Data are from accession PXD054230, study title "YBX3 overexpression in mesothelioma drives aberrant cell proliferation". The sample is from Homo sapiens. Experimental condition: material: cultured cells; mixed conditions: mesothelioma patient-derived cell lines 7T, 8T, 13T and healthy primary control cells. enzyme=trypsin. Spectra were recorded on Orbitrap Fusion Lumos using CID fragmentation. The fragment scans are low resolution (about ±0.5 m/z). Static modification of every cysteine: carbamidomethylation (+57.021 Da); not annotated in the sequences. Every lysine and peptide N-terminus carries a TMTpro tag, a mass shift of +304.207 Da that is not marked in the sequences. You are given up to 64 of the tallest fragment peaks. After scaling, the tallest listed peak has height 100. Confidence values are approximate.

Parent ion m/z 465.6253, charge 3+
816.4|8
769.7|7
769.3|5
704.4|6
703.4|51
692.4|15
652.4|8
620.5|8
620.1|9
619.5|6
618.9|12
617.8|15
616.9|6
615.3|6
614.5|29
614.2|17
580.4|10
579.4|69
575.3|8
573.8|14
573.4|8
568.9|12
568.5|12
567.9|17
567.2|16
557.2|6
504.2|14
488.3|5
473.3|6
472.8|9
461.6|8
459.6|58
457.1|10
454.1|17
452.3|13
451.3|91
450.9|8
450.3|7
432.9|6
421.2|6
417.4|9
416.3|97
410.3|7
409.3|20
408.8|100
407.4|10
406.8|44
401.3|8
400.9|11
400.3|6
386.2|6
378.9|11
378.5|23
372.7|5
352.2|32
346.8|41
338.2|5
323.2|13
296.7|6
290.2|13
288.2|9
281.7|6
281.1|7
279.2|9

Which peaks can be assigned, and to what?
[(451.3, "y1"), (579.4, "y2"), (290.2, "y2²⁺"), (692.4, "y3"), (346.8, "y3²⁺"), (504.2, "b2"), (575.3, "b3"), (703.4, "b4"), (352.2, "b4²⁺"), (816.4, "b5"), (408.8, "b5²⁺"), (472.8, "b6²⁺"), (459.6, "p-H2O³⁺"), (452.3, "y1+i"), (580.4, "y2+i"), (704.4, "b4+i")]

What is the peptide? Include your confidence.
{"AQAQLQK": 0.95}

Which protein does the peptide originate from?
Coiled-coil domain-containing protein 50 (CCDC50, Q8IVM0), residues 69 to 75 (not unique: other genes encoding it, 1).

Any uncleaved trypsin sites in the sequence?
Count: 0.